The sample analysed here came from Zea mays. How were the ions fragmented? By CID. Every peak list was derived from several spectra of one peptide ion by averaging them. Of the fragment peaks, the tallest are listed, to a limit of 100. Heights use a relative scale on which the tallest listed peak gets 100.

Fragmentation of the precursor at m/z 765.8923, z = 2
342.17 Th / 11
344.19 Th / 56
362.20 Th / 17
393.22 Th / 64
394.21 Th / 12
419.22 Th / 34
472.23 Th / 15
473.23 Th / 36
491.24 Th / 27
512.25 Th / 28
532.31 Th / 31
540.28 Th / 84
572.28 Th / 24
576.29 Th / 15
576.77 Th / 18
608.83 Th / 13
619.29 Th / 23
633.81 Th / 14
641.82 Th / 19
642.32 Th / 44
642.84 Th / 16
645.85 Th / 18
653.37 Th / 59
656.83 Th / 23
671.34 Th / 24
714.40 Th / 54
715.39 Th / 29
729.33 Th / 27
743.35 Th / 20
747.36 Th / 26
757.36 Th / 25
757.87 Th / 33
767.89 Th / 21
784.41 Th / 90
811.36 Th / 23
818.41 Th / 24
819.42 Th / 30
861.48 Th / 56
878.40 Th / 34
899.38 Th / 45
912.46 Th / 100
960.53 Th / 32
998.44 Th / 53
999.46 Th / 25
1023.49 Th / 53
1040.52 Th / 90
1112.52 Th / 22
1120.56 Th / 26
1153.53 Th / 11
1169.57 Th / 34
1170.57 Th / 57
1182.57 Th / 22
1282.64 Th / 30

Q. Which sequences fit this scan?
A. FTLEQQMLFFAR [0.99]

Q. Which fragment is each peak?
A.
y3+	393.22
y4+	540.28
y5+	653.37
y6+	784.41
y7+	912.46
y8+	1040.52
y9+	1169.57
y10+	1282.64
y10++	641.82
b3+	362.20
b4+	491.24
b5+	619.29
b6+	747.36
b7+	878.40
y8-NH3+	1023.49
y8-NH3++	512.25
y9-H2O++	576.29
y9-NH3++	576.77
b3-H2O+	344.19
b4-H2O+	473.23
parent-NH3++	757.36
int. TLEQ	472.23
parent-NH3++ 13C	757.87

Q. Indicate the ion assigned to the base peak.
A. At m/z 912.46 the ion is y7+, which denotes the last 7 residues (QMLFFAR), charge 1+.

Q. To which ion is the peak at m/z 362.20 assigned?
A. m/z 362.20 = b3+; the first 3 residues (FTL), charge 1+.

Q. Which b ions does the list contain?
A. b3, b4, b5, b6 and b7.

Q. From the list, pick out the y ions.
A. y3, y4, y5, y6, y7, y8, y9 and y10.